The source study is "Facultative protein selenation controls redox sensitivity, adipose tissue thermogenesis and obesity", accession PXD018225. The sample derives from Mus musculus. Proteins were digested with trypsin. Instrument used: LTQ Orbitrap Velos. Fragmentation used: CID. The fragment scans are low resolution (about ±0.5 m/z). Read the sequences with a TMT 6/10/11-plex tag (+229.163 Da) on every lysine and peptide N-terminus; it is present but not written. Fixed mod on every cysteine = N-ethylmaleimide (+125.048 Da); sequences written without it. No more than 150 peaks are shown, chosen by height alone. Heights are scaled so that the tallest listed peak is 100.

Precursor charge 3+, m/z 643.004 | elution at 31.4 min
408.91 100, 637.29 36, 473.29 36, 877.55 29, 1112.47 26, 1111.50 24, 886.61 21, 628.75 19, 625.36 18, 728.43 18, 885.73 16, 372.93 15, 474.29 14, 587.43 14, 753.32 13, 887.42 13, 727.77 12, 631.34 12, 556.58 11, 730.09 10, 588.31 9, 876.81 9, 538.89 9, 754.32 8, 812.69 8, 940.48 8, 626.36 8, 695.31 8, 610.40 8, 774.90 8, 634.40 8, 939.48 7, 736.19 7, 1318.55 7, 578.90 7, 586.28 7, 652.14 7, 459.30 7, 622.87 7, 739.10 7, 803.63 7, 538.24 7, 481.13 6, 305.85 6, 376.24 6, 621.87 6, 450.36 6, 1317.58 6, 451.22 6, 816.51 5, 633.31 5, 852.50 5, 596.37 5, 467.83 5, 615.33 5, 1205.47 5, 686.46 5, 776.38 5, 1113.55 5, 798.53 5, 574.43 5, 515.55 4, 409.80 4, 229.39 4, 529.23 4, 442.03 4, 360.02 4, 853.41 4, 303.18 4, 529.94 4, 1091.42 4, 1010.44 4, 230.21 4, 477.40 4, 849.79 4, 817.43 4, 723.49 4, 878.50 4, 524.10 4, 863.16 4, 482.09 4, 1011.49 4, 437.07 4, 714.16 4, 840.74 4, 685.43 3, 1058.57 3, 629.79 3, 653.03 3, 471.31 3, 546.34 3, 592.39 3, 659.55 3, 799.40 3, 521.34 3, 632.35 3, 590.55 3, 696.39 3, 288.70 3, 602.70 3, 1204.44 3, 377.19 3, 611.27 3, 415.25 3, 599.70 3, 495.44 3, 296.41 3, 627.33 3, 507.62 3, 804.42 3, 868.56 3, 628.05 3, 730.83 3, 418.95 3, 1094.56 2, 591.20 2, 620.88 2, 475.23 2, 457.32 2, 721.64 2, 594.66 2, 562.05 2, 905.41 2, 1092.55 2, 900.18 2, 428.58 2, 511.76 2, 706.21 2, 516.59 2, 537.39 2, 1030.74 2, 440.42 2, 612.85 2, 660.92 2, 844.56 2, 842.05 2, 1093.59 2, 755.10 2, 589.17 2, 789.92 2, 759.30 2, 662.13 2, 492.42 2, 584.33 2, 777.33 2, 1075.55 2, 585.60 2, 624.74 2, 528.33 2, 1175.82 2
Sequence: ARFPDTASVQSSFER
Confidence: very strong, 99%
PTMs: only the fixed ones; Matched intensity: 28%; Backbone bonds with an ion: 9 of 14; Protein: SAFB-like transcription modulator (Sltm, Q8CH25); Order not shown by the fragments: A1-R2, F3-D5, S11-F13
Peak assignments:
408.91: b5^2+
457.32: b2
556.58: y10^2+
587.43: b3-NH3 or b9^2+
625.36: y5
626.36: y5 isotope
637.29: parent-H2O^3+
730.09: b12-H2O^2+
753.32: y6
812.69: b13^2+
816.51: b5
876.81: b14^2+
939.48: y8
1010.44: y9
1075.55: b8
1111.50: y10